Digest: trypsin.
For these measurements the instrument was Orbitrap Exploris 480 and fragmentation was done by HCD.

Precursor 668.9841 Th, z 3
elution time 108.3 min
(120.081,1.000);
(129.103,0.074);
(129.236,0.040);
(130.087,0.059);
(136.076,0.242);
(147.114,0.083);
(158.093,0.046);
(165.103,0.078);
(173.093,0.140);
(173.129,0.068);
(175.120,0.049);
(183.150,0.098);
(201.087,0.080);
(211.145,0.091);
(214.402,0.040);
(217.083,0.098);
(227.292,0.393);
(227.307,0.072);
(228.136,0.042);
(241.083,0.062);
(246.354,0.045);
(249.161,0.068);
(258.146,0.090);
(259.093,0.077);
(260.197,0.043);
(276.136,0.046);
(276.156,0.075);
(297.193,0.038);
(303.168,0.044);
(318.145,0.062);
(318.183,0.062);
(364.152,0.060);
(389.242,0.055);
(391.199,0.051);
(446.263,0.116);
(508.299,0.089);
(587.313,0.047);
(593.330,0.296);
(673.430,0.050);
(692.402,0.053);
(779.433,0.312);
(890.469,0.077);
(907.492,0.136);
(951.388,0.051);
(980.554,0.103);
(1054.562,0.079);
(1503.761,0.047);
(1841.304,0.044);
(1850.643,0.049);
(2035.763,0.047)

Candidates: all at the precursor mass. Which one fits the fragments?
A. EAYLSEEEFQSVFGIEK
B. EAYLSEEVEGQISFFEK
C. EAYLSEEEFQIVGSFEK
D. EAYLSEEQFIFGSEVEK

Candidate A. The counts of b and y ions that match are 11 for A, 4 for B, 8 for C and 4 for D.

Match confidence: very strong
Peaks accounted for: y1 (147.114); y2 (276.156); y3 (389.242); y4 (446.263); y5 (593.330); y6 (692.402); y7 (779.433); y8 (907.492); y9 (1054.562); b2 (201.087); b3 (364.152); y1-H2O (129.103); y1-NH3 (130.087); y2-H2O (258.146); y8-NH3 (890.469); a2 (173.093); internal SE (217.083); internal EE-H2O (241.083); internal EE (259.093); internal FQ (276.136); internal FGI (318.183); internal SVFG (391.199); imm. F (120.081); imm. Y (136.076)